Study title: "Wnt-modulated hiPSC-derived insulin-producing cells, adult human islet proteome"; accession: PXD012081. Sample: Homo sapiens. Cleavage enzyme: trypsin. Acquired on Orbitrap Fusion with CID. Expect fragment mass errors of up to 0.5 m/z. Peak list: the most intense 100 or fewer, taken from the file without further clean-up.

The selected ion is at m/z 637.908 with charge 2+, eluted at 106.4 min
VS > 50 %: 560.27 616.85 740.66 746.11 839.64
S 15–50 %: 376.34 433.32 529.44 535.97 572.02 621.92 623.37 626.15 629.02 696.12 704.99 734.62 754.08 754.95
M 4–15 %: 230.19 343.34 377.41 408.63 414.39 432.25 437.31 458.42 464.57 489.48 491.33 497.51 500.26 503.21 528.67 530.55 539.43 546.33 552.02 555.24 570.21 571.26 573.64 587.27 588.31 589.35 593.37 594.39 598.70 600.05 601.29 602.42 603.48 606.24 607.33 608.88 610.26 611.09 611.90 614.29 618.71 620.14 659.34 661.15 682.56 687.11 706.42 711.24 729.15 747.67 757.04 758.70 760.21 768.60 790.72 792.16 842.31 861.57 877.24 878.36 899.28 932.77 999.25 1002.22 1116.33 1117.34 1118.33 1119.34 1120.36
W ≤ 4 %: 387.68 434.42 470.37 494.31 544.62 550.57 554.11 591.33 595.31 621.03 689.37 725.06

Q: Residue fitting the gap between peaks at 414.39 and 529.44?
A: It works out to 115.05, which fits aspartate (D) (residue mass 115.03).

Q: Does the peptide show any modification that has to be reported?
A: Yes. On the peptide: a TMT 6/10/11-plex tag on the N-terminus and a TMT 6/10/11-plex tag on K8.

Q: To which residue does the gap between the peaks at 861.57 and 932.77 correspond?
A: The gap is 71.20, which matches alanine (A), residue mass 71.04.

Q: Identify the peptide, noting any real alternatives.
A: [TMT6plex]-LADSLIGK[TMT6plex] - highly likely; else [TMT6plex]-LADISLGK[TMT6plex] - less likely

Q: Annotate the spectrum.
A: 376.34 y(1), 433.32 y(2), 546.33 y(3), 861.57 y(6), 932.77 y(7), 343.34 b(1), 414.39 b(2), 529.44 b(3), 629.02 precursor-H2O++, 377.41 y(1) iso1, 434.42 y(2) iso1, 530.55 b(3) iso1

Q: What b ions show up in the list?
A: b1, b2 and b3.

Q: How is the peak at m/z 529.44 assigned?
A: The ion observed at m/z 529.44 is b(3). It represents the first 3 residues (LAD), charge 1+.

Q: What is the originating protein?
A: Spindlin-4 (SPIN4, Q56A73), residues 114 to 121.